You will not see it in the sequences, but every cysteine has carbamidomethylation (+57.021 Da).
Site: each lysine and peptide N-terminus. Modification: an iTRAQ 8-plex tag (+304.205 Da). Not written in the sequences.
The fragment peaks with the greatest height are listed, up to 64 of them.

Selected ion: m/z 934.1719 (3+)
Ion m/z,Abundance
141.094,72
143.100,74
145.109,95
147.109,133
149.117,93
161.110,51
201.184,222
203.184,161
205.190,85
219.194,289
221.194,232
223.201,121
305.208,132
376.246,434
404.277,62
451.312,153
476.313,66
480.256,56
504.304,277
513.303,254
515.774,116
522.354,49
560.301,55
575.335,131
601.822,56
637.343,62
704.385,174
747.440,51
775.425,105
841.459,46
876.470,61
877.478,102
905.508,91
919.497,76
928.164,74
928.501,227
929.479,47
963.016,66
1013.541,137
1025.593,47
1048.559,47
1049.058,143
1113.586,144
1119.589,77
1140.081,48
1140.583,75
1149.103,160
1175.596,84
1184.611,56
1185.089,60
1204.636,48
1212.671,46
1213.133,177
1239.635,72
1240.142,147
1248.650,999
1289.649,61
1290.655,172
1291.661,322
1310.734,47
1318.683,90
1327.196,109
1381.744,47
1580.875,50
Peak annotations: nothing assigned
Best match: unidentified

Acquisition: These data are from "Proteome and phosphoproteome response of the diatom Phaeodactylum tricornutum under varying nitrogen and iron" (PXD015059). The sample under study is from Phaeodactylum tricornutum. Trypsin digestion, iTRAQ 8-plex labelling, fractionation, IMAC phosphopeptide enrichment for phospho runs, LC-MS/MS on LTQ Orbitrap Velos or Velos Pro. Sample details: material: cells. Proteolysis: trypsin. Analysis was carried out on LTQ Orbitrap Velos.